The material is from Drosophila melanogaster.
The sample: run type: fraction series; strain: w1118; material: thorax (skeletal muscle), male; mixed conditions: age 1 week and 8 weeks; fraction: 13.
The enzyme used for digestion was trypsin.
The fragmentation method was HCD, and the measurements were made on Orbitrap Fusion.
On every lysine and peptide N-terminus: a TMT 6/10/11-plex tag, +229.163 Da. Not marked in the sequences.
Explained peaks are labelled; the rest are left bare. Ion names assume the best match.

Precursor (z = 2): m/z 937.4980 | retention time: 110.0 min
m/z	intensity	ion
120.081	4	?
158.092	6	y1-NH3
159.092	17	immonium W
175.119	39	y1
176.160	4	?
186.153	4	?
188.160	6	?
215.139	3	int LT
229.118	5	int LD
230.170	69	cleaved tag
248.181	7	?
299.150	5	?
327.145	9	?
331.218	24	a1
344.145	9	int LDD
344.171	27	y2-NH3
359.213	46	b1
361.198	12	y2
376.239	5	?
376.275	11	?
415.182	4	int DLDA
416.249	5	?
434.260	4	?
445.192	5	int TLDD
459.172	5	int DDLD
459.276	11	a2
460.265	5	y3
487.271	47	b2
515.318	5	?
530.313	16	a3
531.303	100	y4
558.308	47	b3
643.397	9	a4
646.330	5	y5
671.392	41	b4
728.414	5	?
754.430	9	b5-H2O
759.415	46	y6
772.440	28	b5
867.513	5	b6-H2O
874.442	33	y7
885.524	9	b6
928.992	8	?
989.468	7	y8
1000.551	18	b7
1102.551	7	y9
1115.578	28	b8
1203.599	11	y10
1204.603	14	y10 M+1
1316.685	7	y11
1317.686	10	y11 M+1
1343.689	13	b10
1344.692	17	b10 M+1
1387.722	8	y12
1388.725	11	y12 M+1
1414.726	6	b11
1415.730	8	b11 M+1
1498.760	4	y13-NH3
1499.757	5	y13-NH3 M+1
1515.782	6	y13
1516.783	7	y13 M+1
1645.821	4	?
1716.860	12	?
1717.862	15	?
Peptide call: EQALTLDDLDAVWR - 99%
Chemical formula: C80[13C]4H133N20[15N]O27
Explained intensity: 88%
Bonds covered: 13 of 13
Source protein: Probable ubiquitin carboxyl-terminal hydrolase FAF (faf, P55824)
Position in protein: 502-515
Order taken from the database: none